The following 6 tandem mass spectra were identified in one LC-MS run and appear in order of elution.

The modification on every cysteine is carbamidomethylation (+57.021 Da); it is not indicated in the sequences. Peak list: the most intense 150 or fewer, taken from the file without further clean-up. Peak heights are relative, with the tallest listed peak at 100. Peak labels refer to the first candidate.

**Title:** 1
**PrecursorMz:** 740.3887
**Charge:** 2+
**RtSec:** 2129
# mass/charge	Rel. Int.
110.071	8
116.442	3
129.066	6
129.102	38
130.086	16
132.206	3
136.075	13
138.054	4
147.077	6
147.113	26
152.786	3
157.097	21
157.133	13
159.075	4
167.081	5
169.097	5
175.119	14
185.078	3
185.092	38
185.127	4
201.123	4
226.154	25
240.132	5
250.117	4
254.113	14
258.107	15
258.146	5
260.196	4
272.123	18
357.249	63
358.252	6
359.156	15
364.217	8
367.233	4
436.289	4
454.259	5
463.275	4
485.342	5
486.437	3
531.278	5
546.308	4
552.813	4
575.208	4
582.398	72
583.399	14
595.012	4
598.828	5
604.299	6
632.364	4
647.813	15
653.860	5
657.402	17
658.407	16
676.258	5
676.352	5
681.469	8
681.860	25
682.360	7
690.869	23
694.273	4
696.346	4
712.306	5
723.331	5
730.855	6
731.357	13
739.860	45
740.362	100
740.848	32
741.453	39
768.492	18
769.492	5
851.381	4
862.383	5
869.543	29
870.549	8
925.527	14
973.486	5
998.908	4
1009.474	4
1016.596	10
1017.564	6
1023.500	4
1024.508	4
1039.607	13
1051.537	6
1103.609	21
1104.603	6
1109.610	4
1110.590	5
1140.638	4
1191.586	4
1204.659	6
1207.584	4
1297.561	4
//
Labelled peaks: 147.113 is y1+, 260.196 is y2+, 357.249 is y3+, 485.342 is y4+, 582.398 is y5+, 681.469 is y6+, 768.492 is y7+, 869.543 is y8+, 1103.609 is y10+, 1204.659 is y11+, 129.102 is y1-H2O+, 130.086 is y1-NH3+, 1039.607 is y10-CH4SO+, 258.107 is b3-H2O+, 359.156 is b4-H2O+, 694.273 is b7-H2O+, 147.077 is a2+, 436.289 is internal-PKPL, 358.252 is y3+ isotope, 583.399 is y5+ isotope, 769.492 is y7+ isotope, 870.549 is y8+ isotope, 1104.603 is y10+ isotope
Candidates:
- SSTTSM[Oxidation]TSVPKPLK (prob. 0.99)
Error: -1.5 ppm | Backbone bonds with an ion: 10 of 13 | Protein: 26S proteasome non-ATPase regulatory subunit 2 (Psmd2, Q8VDM4) | Protein positions: 84-97

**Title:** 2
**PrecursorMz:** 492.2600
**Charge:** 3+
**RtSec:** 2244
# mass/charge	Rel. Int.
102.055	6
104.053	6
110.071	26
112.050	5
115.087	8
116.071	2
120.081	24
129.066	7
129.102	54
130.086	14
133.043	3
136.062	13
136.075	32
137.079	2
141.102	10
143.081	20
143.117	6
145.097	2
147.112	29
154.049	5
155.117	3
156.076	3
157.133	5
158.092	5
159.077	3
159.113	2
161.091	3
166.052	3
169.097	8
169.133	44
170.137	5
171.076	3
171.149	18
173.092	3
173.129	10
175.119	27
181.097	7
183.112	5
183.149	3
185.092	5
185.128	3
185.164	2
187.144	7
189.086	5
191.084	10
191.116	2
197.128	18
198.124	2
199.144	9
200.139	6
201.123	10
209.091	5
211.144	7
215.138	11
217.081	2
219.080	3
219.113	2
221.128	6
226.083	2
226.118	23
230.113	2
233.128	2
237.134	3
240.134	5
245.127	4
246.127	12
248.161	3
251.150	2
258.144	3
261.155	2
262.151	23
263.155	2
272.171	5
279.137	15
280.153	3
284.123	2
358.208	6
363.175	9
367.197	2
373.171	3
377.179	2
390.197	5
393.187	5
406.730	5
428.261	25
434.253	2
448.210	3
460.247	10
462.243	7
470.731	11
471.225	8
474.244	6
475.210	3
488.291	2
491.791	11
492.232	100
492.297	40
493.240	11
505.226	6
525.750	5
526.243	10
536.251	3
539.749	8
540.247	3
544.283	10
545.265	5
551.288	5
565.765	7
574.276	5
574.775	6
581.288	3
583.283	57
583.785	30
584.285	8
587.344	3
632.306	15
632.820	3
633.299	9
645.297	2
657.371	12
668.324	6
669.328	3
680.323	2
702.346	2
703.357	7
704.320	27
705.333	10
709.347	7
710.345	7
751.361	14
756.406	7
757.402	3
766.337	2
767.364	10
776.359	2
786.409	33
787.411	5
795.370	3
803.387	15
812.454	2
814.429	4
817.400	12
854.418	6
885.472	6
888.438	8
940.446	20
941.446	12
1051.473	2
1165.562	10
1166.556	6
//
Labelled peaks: 147.112 is y1+, 390.197 is y3+, 505.226 is y4+, 704.320 is y6+, 803.387 is y7+, 940.446 is y8+, 470.731 is y8++, 1165.562 is y10+, 583.283 is y10++, 632.820 is y11++, 211.144 is b2+, 129.102 is y1-H2O+, 130.086 is y1-NH3+, 373.171 is y3-NH3+, 1051.473 is y9-NH3+, 525.750 is y9-H2O++, 526.243 is y9-NH3++, 574.276 is y10-H2O++, 574.775 is y10-NH3++, 183.149 is a2+, 363.175 is internal-PQH, 462.243 is internal-VPQH, 110.071 is immonium H, 583.785 is y10++ isotope, 584.285 is y10++ 2nd isotope, 941.446 is y8+ isotope, 1166.556 is y10+ isotope
Candidates:
- IPVPQHVAQDQDK (prob. 0.99)
Error: +0.4 ppm | Backbone bonds with an ion: 8 of 12 | Protein: Probable leucine--tRNA ligase, mitochondrial (Lars2, Q8VDC0) | Protein positions: 852-864

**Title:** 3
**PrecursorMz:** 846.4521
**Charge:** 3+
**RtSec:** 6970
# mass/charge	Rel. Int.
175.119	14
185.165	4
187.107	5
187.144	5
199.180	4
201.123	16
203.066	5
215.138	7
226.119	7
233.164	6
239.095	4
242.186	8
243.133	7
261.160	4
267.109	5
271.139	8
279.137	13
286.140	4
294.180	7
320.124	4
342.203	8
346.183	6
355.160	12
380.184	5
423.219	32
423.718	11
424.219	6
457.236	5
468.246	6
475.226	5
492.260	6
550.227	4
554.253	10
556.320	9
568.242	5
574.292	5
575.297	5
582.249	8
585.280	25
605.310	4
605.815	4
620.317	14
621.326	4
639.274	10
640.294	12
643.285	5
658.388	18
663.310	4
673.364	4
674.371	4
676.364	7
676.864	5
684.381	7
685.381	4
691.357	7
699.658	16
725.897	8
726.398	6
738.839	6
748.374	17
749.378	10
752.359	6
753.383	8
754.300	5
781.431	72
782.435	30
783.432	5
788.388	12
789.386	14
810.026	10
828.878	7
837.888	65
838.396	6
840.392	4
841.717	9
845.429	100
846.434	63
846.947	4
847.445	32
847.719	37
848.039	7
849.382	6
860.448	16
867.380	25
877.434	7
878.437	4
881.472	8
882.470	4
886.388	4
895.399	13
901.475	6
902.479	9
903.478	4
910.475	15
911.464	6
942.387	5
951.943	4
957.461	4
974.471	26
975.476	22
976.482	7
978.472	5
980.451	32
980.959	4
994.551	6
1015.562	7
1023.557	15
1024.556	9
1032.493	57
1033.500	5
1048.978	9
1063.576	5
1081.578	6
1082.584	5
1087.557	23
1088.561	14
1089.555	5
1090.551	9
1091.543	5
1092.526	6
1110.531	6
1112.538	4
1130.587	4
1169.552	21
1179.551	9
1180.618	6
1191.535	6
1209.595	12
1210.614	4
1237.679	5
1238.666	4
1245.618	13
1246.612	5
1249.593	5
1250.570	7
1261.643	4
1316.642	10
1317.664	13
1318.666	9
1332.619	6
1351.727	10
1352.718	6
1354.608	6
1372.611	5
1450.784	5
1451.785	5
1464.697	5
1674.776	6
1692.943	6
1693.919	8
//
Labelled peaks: 175.119 is y1+, 492.260 is y4+, 620.317 is y6+, 691.357 is y7+, 346.183 is y7++, 748.374 is y8+, 423.219 is y9++, 974.471 is y10+, 1087.557 is y11+, 242.186 is b2+, 881.472 is b8+, 994.551 is b9+, 1081.578 is b10+, 1237.679 is b12+, 1351.727 is b13+, 676.364 is b13++, 1450.784 is b14+, 725.897 is b14++, 556.320 is y6-CH4SO+, 684.381 is y8-CH4SO+, 781.431 is y9-CH4SO+, 910.475 is y10-CH4SO+, 1023.557 is y11-CH4SO+, 1063.576 is b10-H2O+, 226.119 is internal-PGA, 271.139 is internal-VGN, 286.140 is internal-LGD, 342.203 is internal-VLE, 355.160 is internal-PEQ, 468.246 is internal-PEQL, 640.294 is internal-PEQLGD, 423.718 is y9++ isotope, 424.219 is y9++ 2nd isotope, 621.326 is y6+ isotope, 676.864 is b13++ isotope, 685.381 is y8-CH4SO+ isotope, 726.398 is b14++ isotope, 749.378 is y8+ isotope, 782.435 is y9-CH4SO+ isotope, 783.432 is y9-CH4SO+ 2nd isotope, 882.470 is b8+ isotope, 975.476 is y10+ isotope, 976.482 is y10+ 2nd isotope, 1024.556 is y11-CH4SO+ isotope, 1082.584 is b10+ isotope, 1088.561 is y11+ isotope, 1089.555 is y11+ 2nd isotope, 1451.785 is b14+ isotope
Candidates:
- LKPEQLGDISVGNVLEPGAGAVM[Oxidation]AR (prob. 0.99)
Error: +1.0 ppm | Backbone bonds with an ion: 14 of 24 | Protein: 3-ketoacyl-CoA thiolase A, peroxisomal (Acaa1a, Q921H8) | Protein positions: 78-102

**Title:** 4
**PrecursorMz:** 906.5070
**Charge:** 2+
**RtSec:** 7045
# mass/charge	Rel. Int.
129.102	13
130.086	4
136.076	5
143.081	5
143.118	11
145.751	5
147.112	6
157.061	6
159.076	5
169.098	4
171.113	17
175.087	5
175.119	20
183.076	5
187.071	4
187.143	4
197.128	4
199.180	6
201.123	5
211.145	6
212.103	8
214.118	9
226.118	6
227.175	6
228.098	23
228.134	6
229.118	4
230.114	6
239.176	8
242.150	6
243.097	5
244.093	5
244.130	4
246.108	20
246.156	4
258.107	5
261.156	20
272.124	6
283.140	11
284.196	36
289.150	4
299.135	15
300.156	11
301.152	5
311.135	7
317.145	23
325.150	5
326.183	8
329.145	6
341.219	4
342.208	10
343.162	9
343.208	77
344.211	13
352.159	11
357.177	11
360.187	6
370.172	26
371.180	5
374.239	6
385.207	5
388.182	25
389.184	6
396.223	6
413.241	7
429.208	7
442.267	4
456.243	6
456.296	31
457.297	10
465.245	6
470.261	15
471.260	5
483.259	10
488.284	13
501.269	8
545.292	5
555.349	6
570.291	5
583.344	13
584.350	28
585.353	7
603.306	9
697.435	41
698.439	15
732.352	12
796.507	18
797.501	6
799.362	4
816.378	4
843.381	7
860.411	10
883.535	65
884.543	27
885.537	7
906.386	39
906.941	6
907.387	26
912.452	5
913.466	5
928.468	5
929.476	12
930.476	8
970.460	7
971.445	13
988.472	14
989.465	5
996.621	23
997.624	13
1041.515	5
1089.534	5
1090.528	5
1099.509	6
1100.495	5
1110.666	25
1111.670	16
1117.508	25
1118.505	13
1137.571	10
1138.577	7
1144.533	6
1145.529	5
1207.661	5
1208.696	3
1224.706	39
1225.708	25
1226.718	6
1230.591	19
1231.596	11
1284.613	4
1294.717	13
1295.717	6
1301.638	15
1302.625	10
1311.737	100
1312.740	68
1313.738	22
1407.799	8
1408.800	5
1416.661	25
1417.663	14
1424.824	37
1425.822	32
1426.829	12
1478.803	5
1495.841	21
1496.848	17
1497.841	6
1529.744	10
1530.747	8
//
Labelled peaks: 175.119 is y1+, 246.156 is y2+, 343.208 is y3+, 456.296 is y4+, 584.350 is y5+, 697.435 is y6+, 796.507 is y7+, 883.535 is y8+, 996.621 is y9+, 1110.666 is y10+, 1224.706 is y11+, 1311.737 is y12+, 1424.824 is y13+, 246.108 is b3+, 317.145 is b4+, 388.182 is b5+, 501.269 is b6+, 816.378 is b9+, 929.476 is b10+, 326.183 is y3-NH3+, 1294.717 is y12-NH3+, 1407.799 is y13-NH3+, 157.061 is b2-H2O+, 228.098 is b3-H2O+, 299.135 is b4-H2O+, 370.172 is b5-H2O+, 483.259 is b6-H2O+, 570.291 is b7-H2O+, 799.362 is b9-NH3+, 912.452 is b10-NH3+, 289.150 is a4+, 360.187 is a5+, 143.081 is internal-AA, 159.076 is internal-SA, 169.098 is internal-PA, 201.123 is internal-LS, 211.145 is internal-LP, 212.103 is internal-SAA-H2O, 214.118 is internal-AAA, 228.134 is internal-NL, 230.114 is internal-SAA, 242.150 is internal-LQ, 301.152 is internal-SAAA, 341.219 is internal-VLQ, 429.208 is internal-LSNN, 344.211 is y3+ isotope, 389.184 is b5+ isotope, 457.297 is y4+ isotope, 585.353 is y5+ isotope, 698.439 is y6+ isotope, 884.543 is y8+ isotope, 930.476 is b10+ isotope, 997.624 is y9+ isotope, 1111.670 is y10+ isotope, 1225.708 is y11+ isotope, 1226.718 is y11+ 2nd isotope, 1295.717 is y12-NH3+ isotope, 1312.740 is y12+ isotope, 1313.738 is y12+ 2nd isotope, 1408.800 is y13-NH3+ isotope, 1425.822 is y13+ isotope, 1426.829 is y13+ 2nd isotope
Candidates:
- SSAAALSNNLSVLQLPAR (prob. 0.99)
Error: +5.1 ppm | Backbone bonds with an ion: 15 of 17 | Protein: WD repeat-containing protein 54 (Wdr54, Q9R0D8) | Protein positions: 12-29

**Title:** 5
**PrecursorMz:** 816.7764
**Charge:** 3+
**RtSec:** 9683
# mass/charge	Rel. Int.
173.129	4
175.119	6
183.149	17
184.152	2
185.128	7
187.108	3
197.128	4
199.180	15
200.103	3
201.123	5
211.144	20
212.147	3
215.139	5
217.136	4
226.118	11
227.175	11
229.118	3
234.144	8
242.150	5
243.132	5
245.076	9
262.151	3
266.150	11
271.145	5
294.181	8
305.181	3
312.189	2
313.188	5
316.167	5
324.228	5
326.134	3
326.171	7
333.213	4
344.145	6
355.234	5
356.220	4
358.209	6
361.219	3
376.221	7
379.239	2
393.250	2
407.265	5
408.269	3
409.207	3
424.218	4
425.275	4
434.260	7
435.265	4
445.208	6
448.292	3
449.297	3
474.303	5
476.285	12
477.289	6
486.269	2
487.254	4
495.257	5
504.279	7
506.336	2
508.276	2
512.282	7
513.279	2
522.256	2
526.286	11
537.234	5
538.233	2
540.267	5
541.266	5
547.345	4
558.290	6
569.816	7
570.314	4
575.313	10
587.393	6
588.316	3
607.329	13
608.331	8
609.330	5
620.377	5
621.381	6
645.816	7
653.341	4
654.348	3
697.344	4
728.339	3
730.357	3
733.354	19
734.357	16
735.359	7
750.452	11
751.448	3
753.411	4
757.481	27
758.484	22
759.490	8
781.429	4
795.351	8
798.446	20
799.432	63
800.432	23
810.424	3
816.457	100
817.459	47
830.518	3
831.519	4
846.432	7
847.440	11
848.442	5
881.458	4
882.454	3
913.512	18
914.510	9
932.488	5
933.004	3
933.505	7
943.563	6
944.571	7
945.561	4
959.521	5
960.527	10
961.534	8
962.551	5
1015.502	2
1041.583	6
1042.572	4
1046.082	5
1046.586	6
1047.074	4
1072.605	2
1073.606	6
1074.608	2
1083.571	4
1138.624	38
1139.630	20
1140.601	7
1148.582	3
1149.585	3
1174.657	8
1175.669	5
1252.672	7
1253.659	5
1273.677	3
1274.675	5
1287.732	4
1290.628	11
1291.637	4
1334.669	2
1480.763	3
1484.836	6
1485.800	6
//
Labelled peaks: 175.119 is y1+, 262.151 is y2+, 361.219 is y3+, 474.303 is y4+, 587.393 is y5+, 750.452 is y6+, 913.512 is y7+, 1041.583 is y8+, 1138.624 is y9+, 569.816 is y9++, 1252.672 is y10+, 1480.763 is y12+, 185.128 is b2+, 316.167 is b3+, 558.290 is b5+, 1083.571 is b10+, 512.282 is y8-H2O++, 781.429 is y13-H2O++, 570.314 is y9++ isotope, 914.510 is y7+ isotope, 1139.630 is y9+ isotope
Candidates:
- IAMLEPLTVDLNPQYYLLVSR (prob. 0.99)
Error: -2.5 ppm | Backbone bonds with an ion: 15 of 20 | Protein: KIF-binding protein (Kifbp, Q6ZPU9) | Protein positions: 447-467
Probable second peptide in the scan: LLQPPAPIMPLDTNWPLLTVSK/3 at m/z 815.46, with 227.175 is b2+, 234.144 is y2+, 333.213 is y3+, 355.234 is b3+, 434.260 is y4+, 547.345 is y5+, 620.377 is b6+, 757.481 is y7+, 830.518 is b8+, 943.563 is y8+, 1273.677 is y11+

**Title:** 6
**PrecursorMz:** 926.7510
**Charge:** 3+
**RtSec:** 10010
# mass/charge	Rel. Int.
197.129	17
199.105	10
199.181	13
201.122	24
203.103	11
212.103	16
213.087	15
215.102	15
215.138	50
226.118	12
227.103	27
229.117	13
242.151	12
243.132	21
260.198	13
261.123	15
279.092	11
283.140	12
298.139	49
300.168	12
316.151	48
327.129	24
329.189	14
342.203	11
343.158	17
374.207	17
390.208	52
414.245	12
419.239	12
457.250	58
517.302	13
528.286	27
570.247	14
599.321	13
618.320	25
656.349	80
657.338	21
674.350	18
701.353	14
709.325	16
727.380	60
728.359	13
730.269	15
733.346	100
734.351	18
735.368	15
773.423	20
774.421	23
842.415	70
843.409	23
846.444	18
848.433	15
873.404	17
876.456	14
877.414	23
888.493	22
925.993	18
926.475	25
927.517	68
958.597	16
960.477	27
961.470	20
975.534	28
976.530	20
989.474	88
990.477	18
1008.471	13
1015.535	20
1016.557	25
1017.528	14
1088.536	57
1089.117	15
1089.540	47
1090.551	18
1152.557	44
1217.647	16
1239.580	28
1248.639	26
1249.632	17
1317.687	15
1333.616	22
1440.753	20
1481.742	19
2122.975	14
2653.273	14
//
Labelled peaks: 329.189 is y3+, 457.250 is y5+, 528.286 is y6+, 599.321 is y7+, 300.168 is y7++, 656.349 is y8+, 727.380 is y9+, 842.415 is y10+, 989.474 is y11+, 1152.557 is y12+, 1239.580 is y13+, 316.151 is b3+, 1481.742 is y15-H2O+, 298.139 is b3-H2O+, 226.118 is internal-AGP, 283.140 is internal-GAGP, 990.477 is y11+ isotope
Candidates:
- DSLFCPDELDSLFSYFDAGAAGAGPR (prob. 0.90)
Error: +1.2 ppm | Backbone bonds with an ion: 11 of 25 | Protein: Arf-GAP with coiled-coil, ANK repeat and PH domain-containing protein (Acap3, Q6NXL5) | Protein positions: 579-604

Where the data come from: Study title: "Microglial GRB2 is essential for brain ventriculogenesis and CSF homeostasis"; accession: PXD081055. The sample originates from Mus musculus. The sample: material: whole brain; genotype: wild type (Grb2 fl/fl control). The proteins had been digested by trypsin. Precursors were fragmented using HCD; instrument: Q Exactive Plus.